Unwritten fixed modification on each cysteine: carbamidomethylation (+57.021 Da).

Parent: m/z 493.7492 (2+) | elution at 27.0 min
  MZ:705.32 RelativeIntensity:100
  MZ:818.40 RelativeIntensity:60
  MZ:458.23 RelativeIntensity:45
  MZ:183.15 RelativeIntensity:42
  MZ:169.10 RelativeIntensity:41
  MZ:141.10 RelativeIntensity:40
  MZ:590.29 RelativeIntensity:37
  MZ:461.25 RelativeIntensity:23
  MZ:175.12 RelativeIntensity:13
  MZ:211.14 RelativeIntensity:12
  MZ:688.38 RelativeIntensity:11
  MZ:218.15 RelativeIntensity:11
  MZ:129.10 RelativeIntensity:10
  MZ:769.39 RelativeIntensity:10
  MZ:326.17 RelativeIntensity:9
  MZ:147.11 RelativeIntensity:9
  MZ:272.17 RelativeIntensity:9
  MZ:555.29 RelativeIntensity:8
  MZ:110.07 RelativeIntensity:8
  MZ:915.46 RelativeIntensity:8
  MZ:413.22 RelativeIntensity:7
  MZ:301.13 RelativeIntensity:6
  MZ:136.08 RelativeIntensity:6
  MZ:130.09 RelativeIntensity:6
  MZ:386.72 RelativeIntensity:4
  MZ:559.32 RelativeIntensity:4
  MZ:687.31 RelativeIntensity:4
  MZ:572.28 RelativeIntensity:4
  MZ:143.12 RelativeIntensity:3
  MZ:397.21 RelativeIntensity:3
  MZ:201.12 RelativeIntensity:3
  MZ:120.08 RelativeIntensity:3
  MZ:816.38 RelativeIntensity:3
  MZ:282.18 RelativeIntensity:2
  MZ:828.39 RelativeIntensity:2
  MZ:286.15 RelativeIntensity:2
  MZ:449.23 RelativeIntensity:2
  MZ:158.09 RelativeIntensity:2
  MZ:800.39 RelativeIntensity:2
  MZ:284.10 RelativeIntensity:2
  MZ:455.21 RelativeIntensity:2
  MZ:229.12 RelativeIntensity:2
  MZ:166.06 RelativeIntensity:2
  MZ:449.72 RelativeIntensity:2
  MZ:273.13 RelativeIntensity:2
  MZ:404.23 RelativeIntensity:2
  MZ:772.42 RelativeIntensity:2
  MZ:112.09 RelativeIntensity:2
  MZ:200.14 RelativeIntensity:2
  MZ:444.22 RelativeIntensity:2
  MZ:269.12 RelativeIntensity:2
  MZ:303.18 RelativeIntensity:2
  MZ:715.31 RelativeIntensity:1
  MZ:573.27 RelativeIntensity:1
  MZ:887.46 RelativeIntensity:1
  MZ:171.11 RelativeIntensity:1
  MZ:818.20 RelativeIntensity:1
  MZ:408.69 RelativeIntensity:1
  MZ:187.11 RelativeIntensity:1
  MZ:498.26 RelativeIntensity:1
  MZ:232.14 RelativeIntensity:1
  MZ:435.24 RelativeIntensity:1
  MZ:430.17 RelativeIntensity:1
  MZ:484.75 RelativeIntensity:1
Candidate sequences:
* APIDEGTQR 0.99
Modifications: none
Formula: C40H67N13O16
Monoisotopic mass: 985.4829 Da
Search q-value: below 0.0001
Measured neutral mass: 985.484 Da
Order not shown by the fragments: none
Interpreted peaks: 705.32 is y6; 818.40 is y7; 458.23 is y8++; 183.15 is internal PI-CO; 169.10 is b2; 141.10 is a2; 590.29 is y5; 461.25 is y4; 175.12 is y1; 211.14 is internal PI; 326.17 is internal PID; 915.46 is y8; 687.31 is y6-H2O; 572.28 is y5-H2O; 397.21 is b4; 201.12 is internal ID-CO; 282.18 is b3; 286.15 is y2-NH3; 449.23 is y8-H2O++; 158.09 is y1-NH3; 800.39 is y7-H2O; 455.21 is internal PIDE; 229.12 is internal ID; 449.72 is y8-NH3++; 404.23 is y3; 112.09 is imm(R-NH3); 444.22 is y4-NH3; 303.18 is y2

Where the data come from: organism=Bombyx mori. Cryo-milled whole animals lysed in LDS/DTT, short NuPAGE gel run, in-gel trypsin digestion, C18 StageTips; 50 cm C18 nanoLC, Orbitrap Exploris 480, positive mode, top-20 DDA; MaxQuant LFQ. Recorded for this sample: material: whole animal; time: pupa, day 3 post-pupation; stage: pupa. Cleaved with trypsin. The peptide ions were fragmented by HCD; the mass spectrometer was Orbitrap Exploris 480.